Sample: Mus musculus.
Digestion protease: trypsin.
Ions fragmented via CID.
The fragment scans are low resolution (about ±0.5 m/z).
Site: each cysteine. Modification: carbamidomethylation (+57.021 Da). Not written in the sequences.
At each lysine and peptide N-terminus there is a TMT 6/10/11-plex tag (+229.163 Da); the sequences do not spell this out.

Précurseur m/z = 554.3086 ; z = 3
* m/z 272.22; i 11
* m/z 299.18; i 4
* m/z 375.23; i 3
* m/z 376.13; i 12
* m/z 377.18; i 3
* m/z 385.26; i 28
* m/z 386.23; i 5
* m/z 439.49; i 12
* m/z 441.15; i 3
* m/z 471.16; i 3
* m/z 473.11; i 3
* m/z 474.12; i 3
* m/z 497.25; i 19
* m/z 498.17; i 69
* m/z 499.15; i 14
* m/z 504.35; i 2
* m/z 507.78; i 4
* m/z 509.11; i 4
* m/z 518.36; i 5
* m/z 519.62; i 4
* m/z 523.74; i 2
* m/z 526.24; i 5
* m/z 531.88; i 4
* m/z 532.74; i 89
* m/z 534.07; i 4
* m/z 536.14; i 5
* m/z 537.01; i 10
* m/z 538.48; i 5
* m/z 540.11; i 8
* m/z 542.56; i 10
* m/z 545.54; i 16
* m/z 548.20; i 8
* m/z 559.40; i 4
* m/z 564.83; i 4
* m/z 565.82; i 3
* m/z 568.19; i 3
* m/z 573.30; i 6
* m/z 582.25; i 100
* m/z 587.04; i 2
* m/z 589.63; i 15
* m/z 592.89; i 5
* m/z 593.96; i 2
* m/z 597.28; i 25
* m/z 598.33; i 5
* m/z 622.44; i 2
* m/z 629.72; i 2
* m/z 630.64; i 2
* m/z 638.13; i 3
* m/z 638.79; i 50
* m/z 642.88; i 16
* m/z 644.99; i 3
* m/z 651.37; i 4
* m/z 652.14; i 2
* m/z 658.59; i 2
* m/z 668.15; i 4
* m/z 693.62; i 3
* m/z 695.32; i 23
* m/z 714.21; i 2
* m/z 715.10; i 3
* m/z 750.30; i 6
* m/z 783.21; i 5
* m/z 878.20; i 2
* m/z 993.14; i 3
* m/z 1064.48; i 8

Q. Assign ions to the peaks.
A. 272.22: y2; 385.26: y3; 386.23: y3 13C; 497.25: b6(2+); 498.17: y4; 499.15: y4 13C; 532.74: b7(2+); 548.20: precursor-18(3+); 582.25: b8(2+); 597.28: y5; 598.33: y5 13C; 638.79: b9(2+); 695.32: b10(2+); 750.30: b4; 1064.48: b7

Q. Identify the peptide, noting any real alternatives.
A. LEDYQDAVIIPR (99%)

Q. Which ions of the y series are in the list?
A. y2, y3, y4 and y5.

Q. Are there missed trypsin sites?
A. No missed sites.